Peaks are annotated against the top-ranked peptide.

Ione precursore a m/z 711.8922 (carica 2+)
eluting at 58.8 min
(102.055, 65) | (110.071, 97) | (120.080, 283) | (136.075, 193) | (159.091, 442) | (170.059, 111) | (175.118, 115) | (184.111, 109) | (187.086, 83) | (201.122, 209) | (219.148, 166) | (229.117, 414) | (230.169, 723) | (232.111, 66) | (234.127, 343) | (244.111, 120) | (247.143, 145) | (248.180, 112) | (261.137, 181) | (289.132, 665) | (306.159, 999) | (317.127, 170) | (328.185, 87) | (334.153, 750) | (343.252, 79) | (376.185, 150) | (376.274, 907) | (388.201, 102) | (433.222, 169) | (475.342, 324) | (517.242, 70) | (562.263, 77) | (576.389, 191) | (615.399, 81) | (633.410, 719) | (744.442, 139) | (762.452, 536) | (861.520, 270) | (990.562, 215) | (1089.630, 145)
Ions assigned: 102.055 is immonium E | 120.080 is immonium F | 159.091 is immonium W | 201.122 is int(TV) | 219.148 is int(FV-CO) | 229.117 is int(VE) | 230.169 is whole tag | 247.143 is int(FV) | 306.159 is a2 | 328.185 is int(VEV) | 334.153 is b2 | 376.185 is int(FVE) | 376.274 is y1 | 433.222 is b3 | 475.342 is y2 | 562.263 is b4 | 576.389 is y3 | 615.399 is y4-H2O | 633.410 is y4 | 744.442 is y5-H2O | 762.452 is y5 | 861.520 is y6 | 990.562 is y7 | 1089.630 is y8
Potential peptides:
1. WFVEVEGTVK[TMT6plex] (confident, 99%)
Mods: a TMT 6/10/11-plex tag on K10
Theoretical neutral mass: 1421.7758 Da
Share of listed intensity explained: 76%
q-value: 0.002
Taxon: Mus musculus
Measured neutral mass: 1421.770 Da
Order not fixed by the main ion series: W1-F2

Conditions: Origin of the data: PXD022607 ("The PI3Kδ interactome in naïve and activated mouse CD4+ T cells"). Species sampled: Mus musculus. Sample conditions: material: CD4+ T cell blasts; extract: streptavidin affinity purification; mixed: p110δ-AviTag vs control pull-down, unstimulated vs TCR-stimulated. Protease: trypsin. Run on Q Exactive Plus, fragmented with HCD.